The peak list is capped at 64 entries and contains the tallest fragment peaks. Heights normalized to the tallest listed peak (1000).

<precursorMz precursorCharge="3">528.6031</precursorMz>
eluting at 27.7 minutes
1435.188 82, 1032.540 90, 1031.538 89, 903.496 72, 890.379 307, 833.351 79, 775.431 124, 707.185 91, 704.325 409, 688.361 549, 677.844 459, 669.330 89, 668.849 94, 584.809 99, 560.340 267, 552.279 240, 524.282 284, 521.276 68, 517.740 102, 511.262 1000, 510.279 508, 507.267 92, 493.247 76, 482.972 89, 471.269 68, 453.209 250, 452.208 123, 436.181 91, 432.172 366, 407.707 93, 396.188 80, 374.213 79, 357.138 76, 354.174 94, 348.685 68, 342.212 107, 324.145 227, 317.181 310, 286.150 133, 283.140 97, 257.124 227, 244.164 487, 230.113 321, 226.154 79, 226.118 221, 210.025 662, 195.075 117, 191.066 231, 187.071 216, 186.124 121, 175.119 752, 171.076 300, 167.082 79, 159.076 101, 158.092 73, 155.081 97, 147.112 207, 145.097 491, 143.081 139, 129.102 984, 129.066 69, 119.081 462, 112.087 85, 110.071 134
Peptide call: TQWHQQSQSTKPK
Match confidence: 0.99
Competing matches: none found
Modifications: none
Chemical formula: C68H106N22O22
Mass error: +1.4 ppm
Protein: Palladin (PALLD, Q8WX93)
Order not shown by the fragments: T1-Q2, S7-Q8, S9-K11
Peak annotations: 129.102 y1-H2O; 244.164 y2; 677.844 y11^2; 230.113 b2; 560.340 y5; 147.112 y1; 110.071 immonium H; 775.431 y7; 584.809 y10^2; 507.267 y9-H2O^2; 1032.540 y9 iso1; 669.330 y11-NH3^2; 1031.538 y9; 226.154 y2-H2O; 903.496 y8

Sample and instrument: Taxon: Homo sapiens. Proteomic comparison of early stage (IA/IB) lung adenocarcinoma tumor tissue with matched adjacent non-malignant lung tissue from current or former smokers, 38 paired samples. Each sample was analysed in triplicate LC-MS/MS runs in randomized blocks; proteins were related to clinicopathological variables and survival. Sample conditions: material: lung tissue; clinical group: adjacent non-malignant lung tissue; method: nanoLC-MS/MS, Q Exactive Plus, data-dependent, label-free. The experiment used HCD for fragmentation.